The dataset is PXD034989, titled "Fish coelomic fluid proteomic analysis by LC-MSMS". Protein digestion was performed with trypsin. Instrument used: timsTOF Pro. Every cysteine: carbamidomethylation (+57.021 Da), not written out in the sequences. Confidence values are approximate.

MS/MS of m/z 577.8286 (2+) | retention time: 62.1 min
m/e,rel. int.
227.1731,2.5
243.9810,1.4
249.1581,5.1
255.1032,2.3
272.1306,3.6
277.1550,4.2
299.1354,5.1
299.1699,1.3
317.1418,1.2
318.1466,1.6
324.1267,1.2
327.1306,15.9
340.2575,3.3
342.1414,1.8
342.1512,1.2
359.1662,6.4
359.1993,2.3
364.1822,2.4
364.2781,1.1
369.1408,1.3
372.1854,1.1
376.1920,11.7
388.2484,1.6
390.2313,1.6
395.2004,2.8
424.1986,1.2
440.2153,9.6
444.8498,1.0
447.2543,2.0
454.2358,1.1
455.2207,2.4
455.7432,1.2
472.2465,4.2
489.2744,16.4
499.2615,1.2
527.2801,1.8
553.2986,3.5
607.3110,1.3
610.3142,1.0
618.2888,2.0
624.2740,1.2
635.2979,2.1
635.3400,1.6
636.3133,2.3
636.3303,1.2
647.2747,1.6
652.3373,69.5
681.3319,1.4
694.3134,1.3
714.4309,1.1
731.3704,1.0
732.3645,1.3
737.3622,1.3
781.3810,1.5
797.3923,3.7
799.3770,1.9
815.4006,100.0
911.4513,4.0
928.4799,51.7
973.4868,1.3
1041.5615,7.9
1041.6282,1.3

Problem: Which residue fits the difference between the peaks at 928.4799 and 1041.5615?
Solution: The two peaks differ by 113.0816; this matches leucine or isoleucine (L/I), residue mass 113.0841.

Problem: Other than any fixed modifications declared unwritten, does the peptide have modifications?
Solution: No modifications to list.

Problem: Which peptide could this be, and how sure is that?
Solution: LLIYYISNR - firm, 99%

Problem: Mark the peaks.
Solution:
- 227.1731: b2
- 249.1581: internal IY-CO
- 272.1306: y2-NH3
- 277.1550: internal IY
- 299.1354: internal YY-CO
- 327.1306: internal YY
- 340.2575: b3
- 359.1662: y3-NH3
- 364.1822: internal YIS
- 376.1920: y3
- 440.2153: internal IYY
- 455.7432: y7-H2O++
- 472.2465: y4-NH3
- 489.2744: y4
- 553.2986: internal LIYY
- 652.3373: y5
- 797.3923: y6-H2O
- 815.4006: y6
- 911.4513: y7-NH3
- 928.4799: y7
- 1041.5615: y8

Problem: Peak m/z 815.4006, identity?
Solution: m/z 815.4006 is identified as y6, representing the last 6 residues (YYISNR), charge 1+.

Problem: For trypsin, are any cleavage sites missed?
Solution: Count: 0.

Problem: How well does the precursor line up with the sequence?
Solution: Error -6.0 ppm vs. calculated m/z 577.8320.